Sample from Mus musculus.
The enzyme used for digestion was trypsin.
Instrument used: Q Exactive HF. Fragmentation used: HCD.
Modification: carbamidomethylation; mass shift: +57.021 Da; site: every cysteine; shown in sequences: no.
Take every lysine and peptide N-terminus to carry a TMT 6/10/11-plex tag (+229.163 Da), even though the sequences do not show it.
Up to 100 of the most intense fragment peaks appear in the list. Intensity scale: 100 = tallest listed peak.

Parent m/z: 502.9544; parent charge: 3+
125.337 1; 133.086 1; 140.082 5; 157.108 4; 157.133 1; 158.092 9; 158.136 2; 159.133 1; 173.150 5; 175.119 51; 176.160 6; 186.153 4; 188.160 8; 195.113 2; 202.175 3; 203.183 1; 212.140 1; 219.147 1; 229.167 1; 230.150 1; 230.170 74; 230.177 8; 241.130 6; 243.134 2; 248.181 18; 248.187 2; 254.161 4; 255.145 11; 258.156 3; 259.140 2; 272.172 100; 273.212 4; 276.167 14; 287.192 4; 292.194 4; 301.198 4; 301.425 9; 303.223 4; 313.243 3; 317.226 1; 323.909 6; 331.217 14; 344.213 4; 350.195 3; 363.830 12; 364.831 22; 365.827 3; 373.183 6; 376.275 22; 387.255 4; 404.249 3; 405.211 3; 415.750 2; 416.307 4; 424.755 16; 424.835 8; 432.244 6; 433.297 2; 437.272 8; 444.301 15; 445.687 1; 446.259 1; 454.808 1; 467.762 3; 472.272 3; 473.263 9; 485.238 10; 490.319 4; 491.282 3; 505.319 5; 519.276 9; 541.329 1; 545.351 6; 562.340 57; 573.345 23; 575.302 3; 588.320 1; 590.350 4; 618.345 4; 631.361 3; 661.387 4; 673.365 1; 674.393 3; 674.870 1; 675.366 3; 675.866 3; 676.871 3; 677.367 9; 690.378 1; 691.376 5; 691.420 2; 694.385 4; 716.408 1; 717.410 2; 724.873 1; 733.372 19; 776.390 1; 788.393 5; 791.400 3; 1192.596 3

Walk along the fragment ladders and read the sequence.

Taking the precursor at m/z 502.9544 with its charge of 3+, we get a neutral mass of 1505.841 Da.

y-ion ladder, read starting at the C-terminus, from H2O plus a proton (19.018):
y1 376.275: +357.257 = K(+229.16)
y2 505.319: +129.044 = E
y3 562.340: +57.021 = G
y4 677.367: +115.027 = D
Last y ion to whole peptide (MH+): 829.48 = an unresolved gap

From a start of one proton (1.007), the b ions read from the N-terminal end:
b1 331.217: +330.210 = T with the terminal +229.16
b2 444.301: +113.084 = L/I
b3 573.345: +129.044 = E
b4 674.393: +101.048 = T

Joining the ladders at b 674.393 and y 677.367: 156.10 = R

The match is TIETRDGEK (calculated mass 1505.846 Da). Telling L from I takes more than these masses.

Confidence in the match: very high, 99%
Fragment assignments:
230.170: cleaved tag
303.223: a1+
331.217: b1+
373.183: internal TRD
376.275: y1+
415.750: b5++
416.307: a2+
444.301: b2+
467.762: y6++
473.263: b6++
505.319: y2+
545.351: a3+
562.340: y3+
573.345: b3+
674.393: b4+
677.367: y4+